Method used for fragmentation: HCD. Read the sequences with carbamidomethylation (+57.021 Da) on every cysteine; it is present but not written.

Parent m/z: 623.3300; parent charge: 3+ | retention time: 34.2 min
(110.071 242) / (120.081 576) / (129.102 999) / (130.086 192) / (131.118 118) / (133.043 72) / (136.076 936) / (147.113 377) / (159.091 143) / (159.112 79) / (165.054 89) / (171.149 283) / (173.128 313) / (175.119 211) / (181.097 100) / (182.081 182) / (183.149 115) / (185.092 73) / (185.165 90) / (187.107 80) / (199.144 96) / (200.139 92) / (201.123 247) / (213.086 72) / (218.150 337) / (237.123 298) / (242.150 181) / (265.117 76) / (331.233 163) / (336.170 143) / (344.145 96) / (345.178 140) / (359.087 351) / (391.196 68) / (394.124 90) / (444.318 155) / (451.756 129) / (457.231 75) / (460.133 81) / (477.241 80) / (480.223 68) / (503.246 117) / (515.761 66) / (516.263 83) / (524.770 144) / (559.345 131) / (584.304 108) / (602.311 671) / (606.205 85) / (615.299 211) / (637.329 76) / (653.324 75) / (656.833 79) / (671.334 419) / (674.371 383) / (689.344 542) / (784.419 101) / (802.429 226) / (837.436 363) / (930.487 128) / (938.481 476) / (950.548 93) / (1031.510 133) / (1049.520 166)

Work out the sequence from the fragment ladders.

The 3+ precursor at m/z 623.3300 corresponds to a neutral mass of 1866.968 Da.

y series, read from the C-terminus, beginning at water plus a proton (19.018):
y1 147.113: +128.095 = K
y2 218.150: +71.037 = A
y3 331.233: +113.083 = L/I
y4 444.318: +113.085 = L/I
y5 559.345: +115.027 = D
y6 674.371: +115.026 = D
y7 837.436: +163.065 = Y
y8 938.481: +101.045 = T
From the last y ion to the intact peptide (MH+): 929.49 = residues not identified by this step

b series | from N-terminus | start H+ (1.007):
b 345.178: +344.171 = residues not identified by this step
b 503.246: +158.068 = maybe A + S, or G + T; order not shown
b 602.311: +99.065 = V
b 689.344: +87.033 = S
b 802.429: +113.085 = L/I
b 930.487: +128.058 = Q

Putting the steps together: <344.171><158.068>VSLQTYDDLLAK. This is not a full sequence. L = Leu or Ile.

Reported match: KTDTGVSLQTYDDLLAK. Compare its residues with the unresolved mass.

KTD weighs 344.170, for the gap of 344.171.
TG weighs 158.069, for the gap of 158.068.
Calculated mass 1866.957 Da; observed 1866.968 Da.

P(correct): 90%
Ions assigned: 147.113 (y_1 +K), 218.150 (y_2 +A), 331.233 (y_3 +L), 444.318 (y_4 +L), 559.345 (y_5 +D), 674.371 (y_6 +D), 837.436 (y_7 +Y), 938.481 (y_8 +T), 345.178 (b_3 +KTD), 503.246 (b_5 +TG), 602.311 (b_6 +V), 689.344 (b_7 +S), 802.429 (b_8 +L), 930.487 (b_9 +Q), 129.102 (y_1-18), 130.086 (y_1-17), 200.139 (y_2-18), 201.123 (y_2-17), 1049.520 (y_9-17), 524.770 (y_9-18^2), 584.304 (b_6-18), 671.334 (b_7-18), 336.170 (b_7-18^2), 784.419 (b_8-18), 457.231 (b_9-17^2), 159.112 (internal VS-28), 187.107 (internal VS), 237.123 (internal TY-28), 242.150 (internal LQ), 265.117 (internal TY), 344.145 (internal DDL), 394.124 (internal YDD), 136.076 (Imm-Y)